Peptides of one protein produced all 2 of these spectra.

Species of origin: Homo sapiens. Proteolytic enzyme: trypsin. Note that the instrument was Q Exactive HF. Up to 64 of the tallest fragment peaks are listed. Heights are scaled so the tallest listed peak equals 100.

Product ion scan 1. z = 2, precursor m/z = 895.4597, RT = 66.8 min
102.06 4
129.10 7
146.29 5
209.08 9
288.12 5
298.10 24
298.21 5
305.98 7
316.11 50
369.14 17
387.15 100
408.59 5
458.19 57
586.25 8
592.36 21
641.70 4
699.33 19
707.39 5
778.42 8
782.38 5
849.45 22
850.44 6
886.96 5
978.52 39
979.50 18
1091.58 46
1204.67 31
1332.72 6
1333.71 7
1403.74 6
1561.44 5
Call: [Acetyl]-GSEAAQLLEAADFAARK - 0.99
Ions assigned:
mz,ion
387.15,b4+
458.19,b5+
316.11,b3+
1091.58,y10+
978.52,y9+
1204.67,y11+
298.10,b3-H2O+
849.45,y8+
592.36,y5+
699.33,b7+
369.14,b4-H2O+
778.42,y7+
586.25,b6+
1333.71,y12+ isotope
129.10,y1-H2O+
1403.74,y13+
1332.72,y12+
707.39,y6+
288.12,a3+
886.96,precursor-NH3++
102.06,E immonium

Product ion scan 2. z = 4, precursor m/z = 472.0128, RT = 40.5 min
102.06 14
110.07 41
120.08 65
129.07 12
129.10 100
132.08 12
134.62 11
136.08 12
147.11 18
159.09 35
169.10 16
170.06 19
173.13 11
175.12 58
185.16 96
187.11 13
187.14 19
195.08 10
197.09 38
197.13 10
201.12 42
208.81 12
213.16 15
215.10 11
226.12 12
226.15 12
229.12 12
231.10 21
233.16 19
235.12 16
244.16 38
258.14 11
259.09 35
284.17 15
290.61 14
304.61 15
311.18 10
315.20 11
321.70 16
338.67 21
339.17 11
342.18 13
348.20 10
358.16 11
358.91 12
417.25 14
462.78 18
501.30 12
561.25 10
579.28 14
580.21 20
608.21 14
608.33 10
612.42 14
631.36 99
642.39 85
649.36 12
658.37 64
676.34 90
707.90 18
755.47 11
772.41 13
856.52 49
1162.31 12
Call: LVEEVTDDKTLPKLER - 0.99
Ions assigned:
mz,ion
185.16,a2+
642.39,y5+
658.37,y11++
175.12,y1+
856.52,y7+
707.90,y12++
321.70,y5++
213.16,b2+
417.25,y3+
102.06,E immonium
772.41,y13++
649.36,y11-H2O++
358.16,internal-VEE
755.47,y6+

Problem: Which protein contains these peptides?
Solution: Guanosine-3',5'-bis(diphosphate) 3'-pyrophosphohydrolase MESH1 (HDDC3, Q8N4P3).

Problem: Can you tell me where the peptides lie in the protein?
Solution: GSEAAQLLEAADFAARK (2-18), LVEEVTDDKTLPKLER (85-100).

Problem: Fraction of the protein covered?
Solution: The coverage comes to 33 of 179 residues, or 18%.